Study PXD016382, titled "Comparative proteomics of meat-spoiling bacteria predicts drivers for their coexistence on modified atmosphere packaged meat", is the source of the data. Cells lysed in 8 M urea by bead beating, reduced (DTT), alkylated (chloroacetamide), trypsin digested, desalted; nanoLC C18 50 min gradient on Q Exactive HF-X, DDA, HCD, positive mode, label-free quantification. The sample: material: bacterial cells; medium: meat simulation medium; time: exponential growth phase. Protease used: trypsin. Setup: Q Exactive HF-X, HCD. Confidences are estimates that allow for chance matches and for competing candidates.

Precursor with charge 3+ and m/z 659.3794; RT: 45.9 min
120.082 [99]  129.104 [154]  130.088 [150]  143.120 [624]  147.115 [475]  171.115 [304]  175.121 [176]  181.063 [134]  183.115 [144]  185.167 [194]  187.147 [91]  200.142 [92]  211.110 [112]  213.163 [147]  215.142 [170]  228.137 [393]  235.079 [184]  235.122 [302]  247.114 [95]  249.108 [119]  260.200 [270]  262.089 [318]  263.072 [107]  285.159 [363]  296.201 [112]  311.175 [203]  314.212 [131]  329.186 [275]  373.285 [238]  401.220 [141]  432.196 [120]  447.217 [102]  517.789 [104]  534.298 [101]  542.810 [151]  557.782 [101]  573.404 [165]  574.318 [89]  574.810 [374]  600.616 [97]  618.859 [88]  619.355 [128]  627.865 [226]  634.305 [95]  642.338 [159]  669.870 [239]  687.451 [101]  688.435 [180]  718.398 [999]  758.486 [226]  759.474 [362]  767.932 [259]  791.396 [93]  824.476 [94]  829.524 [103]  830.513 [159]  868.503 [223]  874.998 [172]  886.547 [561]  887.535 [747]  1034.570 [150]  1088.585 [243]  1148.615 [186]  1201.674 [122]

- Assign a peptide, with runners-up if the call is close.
  1) LNTIVPHIGYPEKLPER, 0.99

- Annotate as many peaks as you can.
  175.121 [y(1)], 200.142 [a(2)], 211.110 [b(2)-NH3], 228.137 [b(2)], 296.201 [int(TIV-H2O)], 311.175 [b(3)-H2O], 314.212 [int(TIV)], 329.186 [b(3)], 401.220 [y(3)], 669.870 [y(11)^2+], 718.398 [y(12)^2+], 767.932 [y(13)^2+], 824.476 [y(14)^2+], 868.503 [y(7)], 874.998 [y(15)^2+], 1088.585 [y(9)], 1201.674 [y(10)]
Probably co-isolated: GINM(+15.99)GAANSILIK (2+, m/z 659.38): 147.115 [y(1)], 171.115 [b(2)], 260.200 [y(2)], 285.159 [b(3)], 373.285 [y(3)], 432.196 [b(4)], 573.404 [y(5)], 687.451 [y(6)], 758.486 [y(7)], 829.524 [y(8)], 886.547 [y(9)]